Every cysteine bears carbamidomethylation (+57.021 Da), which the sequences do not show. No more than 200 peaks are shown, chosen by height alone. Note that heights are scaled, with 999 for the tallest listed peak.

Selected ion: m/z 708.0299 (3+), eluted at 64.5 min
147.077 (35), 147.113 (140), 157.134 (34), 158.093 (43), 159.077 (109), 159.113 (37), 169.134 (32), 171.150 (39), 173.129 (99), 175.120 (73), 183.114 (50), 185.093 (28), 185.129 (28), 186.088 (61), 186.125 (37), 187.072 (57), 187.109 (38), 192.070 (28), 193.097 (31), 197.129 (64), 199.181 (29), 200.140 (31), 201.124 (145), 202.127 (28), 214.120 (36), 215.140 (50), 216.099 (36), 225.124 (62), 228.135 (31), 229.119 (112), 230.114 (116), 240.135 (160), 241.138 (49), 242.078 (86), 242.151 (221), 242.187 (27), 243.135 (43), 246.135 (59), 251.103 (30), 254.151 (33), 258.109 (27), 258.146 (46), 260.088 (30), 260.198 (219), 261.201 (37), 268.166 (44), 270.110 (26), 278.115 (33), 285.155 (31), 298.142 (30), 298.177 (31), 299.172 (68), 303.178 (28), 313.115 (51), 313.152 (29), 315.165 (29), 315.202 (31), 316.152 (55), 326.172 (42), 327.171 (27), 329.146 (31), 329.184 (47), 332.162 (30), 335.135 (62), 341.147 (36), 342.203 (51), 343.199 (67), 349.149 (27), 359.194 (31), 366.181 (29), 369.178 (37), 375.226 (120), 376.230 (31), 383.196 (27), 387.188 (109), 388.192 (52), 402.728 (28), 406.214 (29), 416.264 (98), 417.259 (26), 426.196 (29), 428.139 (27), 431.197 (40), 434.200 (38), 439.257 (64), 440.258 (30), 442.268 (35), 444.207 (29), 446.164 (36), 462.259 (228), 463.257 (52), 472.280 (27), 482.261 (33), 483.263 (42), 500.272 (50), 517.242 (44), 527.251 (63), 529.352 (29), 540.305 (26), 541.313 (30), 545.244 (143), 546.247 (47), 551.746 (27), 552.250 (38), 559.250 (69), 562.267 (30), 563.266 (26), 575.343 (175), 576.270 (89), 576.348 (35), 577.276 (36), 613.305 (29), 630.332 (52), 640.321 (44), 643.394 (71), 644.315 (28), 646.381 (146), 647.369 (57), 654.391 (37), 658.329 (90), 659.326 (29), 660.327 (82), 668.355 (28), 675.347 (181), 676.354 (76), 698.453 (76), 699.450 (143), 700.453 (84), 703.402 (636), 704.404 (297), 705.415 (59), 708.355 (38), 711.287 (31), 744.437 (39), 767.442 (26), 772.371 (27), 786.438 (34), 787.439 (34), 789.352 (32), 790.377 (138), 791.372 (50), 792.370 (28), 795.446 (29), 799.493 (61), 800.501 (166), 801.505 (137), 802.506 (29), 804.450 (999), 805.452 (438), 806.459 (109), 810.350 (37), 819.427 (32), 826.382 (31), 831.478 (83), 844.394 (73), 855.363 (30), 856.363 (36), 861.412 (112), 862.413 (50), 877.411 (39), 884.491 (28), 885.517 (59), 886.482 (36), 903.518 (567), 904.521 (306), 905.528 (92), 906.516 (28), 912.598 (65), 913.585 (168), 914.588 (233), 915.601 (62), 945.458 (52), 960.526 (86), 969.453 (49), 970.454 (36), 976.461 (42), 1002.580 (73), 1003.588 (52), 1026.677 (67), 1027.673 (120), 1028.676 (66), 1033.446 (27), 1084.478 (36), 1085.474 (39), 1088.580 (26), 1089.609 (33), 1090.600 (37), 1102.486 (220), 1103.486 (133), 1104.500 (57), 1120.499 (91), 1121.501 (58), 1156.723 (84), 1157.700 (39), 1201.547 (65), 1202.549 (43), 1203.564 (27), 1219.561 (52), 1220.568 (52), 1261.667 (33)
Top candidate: LQGYNVDAN(+0.98)GSVVTGALSDLK
Reliability: fairly confident, 90%
Formula: C91H148N24O34
Bonds covered: 16 of 20
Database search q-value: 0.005
From protein: Flagellar hook protein FlgE (flgE-1, Q885A0)
Order taken from the database: L1-Q2, Y4-V6, N9-G10
Peaks accounted for: 147.11 [y1], 157.13 [internal AL-CO], 158.09 [internal QG-CO], 159.08 [internal TG], 159.11 [internal SV-CO], 173.13 [internal VT-CO], 183.11 [internal VT-H2O], 185.13 [internal AL], 186.09 [internal QG], 186.13 [internal NV-CO], 187.07 [internal DA], 187.11 [internal SV], 201.12 [internal VT], 202.13 [internal VT isotope], 214.12 [internal NV], 225.12 [b2-NH3], 229.12 [internal DL], 230.11 [internal TGA], 240.14 [internal VTG-H2O], 241.14 [internal VTG-H2O isotope], 242.08 [internal N(+0.98)GS-H2O], 242.15 [b2], 242.19 [y2-H2O], 258.15 [internal VTG], 260.09 [internal N(+0.98)GS], 260.20 [y2], 261.20 [y2 isotope], 278.12 [internal YN], 298.14 [internal LSD-H2O], 299.17 [b3], 316.15 [internal LSD], 329.15 [internal NVD], 329.18 [internal VTGA], 335.14 [internal GYN], 343.20 [y7-H2O²⁺], 349.15 [internal QGY], 375.23 [y3], 376.23 [y3 isotope], 387.19 [internal ALSD], 388.19 [internal ALSD isotope], 402.73 [y8²⁺], 462.26 [y4], 559.25 [b5-NH3], 575.34 [y5], 576.35 [y5 isotope], 646.38 [y6], 658.33 [b6-NH3], 675.35 [b6], 676.35 [b6 isotope], 703.40 [y7], 704.40 [y7 isotope], 772.37 [b7-H2O], 786.44 [y8-H2O], 787.44 [y8-H2O isotope], 790.38 [b7], 804.45 [y8], 805.45 [y8 isotope], 806.46 [y8 2nd isotope], 844.39 [b8-NH3], 861.41 [b8], 862.41 [b8 isotope], 885.52 [y9-H2O], 886.48 [y9-NH3], 903.52 [y9], 904.52 [y9 isotope], 905.53 [y9 2nd isotope], 1002.58 [y10], 1003.59 [y10 isotope], 1089.61 [y11], 1102.49 [b11-H2O], 1103.49 [b11-H2O isotope], 1120.50 [b11], 1121.50 [b11 isotope], 1201.55 [b12-H2O], 1202.55 [b12-H2O isotope], 1219.56 [b12], 1220.57 [b12 isotope], 1261.67 [y13]

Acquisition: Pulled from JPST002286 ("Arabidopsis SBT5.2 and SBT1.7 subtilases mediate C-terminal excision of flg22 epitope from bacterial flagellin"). Sample conditions: organism: Arabidopsis thaliana; strain: Columbia; material: submerged culture medium; genotype: wild type; medium: B5 liquid medium with 1% sucrose; extract: Lys-C/trypsin digest. enzyme=trypsin. Instrument: Q Exactive; fragmentation: HCD.